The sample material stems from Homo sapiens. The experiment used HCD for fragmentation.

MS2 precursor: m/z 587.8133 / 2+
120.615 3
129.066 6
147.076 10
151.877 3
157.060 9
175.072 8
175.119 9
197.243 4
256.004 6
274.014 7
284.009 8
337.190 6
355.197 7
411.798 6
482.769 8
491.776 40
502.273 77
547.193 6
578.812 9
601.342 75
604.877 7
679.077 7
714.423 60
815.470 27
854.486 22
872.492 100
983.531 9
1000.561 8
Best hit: SSQGTLVNNVR, 99%
PTMs: none | Formula: C47H83N17O18 | Monoisotopic mass: 1173.6102 Da | Mass error: +1.6 ppm | Bonds covered: 7 of 10 | Precursor neutral mass: 1173.612 Da | Order not fixed by the main ion series: N8-V10
Peak identities: 872.49 [y8] | 502.27 [y4] | 601.34 [y5] | 714.42 [y6] | 491.78 [y9-H2O^2] | 815.47 [y7] | 854.49 [y8-H2O] | 147.08 [a2] | 983.53 [y9-NH3] | 157.06 [b2-H2O] | 175.12 [y1] | 578.81 [prec-H2O^2] | 1000.56 [y9] | 175.07 [b2]